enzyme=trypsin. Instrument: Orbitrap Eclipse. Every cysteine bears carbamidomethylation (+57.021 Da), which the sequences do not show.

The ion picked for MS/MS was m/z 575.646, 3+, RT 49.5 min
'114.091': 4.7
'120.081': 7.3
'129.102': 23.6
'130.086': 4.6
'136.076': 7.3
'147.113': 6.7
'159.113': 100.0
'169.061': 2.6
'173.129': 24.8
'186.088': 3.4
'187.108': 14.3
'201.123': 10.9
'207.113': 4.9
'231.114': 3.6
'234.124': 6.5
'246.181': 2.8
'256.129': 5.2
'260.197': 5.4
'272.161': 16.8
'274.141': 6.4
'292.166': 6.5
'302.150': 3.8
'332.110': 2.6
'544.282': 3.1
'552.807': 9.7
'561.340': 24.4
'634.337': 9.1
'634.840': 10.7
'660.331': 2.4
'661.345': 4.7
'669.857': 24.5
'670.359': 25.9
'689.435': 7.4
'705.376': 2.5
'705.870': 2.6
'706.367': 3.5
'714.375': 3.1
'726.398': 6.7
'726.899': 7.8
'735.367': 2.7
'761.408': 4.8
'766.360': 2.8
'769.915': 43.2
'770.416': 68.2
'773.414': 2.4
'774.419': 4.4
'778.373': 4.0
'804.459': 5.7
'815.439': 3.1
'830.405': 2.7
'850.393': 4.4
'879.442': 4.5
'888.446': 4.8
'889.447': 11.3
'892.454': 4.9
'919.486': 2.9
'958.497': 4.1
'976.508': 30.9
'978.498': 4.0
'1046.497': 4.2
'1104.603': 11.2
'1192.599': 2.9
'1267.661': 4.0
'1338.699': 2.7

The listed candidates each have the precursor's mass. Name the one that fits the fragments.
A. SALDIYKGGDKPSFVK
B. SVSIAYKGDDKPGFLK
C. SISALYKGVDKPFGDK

SVSIAYKGDDKPGFLK, listed as B. Looking at matched b and y ions, we get 3 for A, 17 for B and 2 for C.

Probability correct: 0.99
Fragment ions:
* 120.08 = F immonium
* 129.10 = y1-18
* 130.09 = y1-17
* 136.08 = Y immonium
* 147.11 = y1
* 159.11 = a2
* 173.13 = internal SI-28
* 187.11 = b2
* 201.12 = internal SI
* 256.13 = b3-18
* 260.20 = y2
* 272.16 = internal SIA
* 274.14 = b3
* 292.17 = internal YK
* 302.15 = internal PGF
* 552.81 = y10(2+)
* 561.34 = y5
* 634.34 = y11(2+)
* 634.84 = y11(2+) M+1
* 661.35 = y12-17(2+)
* 669.86 = y12(2+)
* 670.36 = y12(2+) M+1
* 689.44 = y6
* 726.40 = y13(2+)
* 726.90 = y13(2+) M+1
* 761.41 = y14-17(2+)
* 769.92 = y14(2+)
* 770.42 = y14(2+) M+1
* 804.46 = y7
* 919.49 = y8
* 958.50 = y9-18
* 976.51 = y9
* 1104.60 = y10
* 1267.66 = y11
* 1338.70 = y12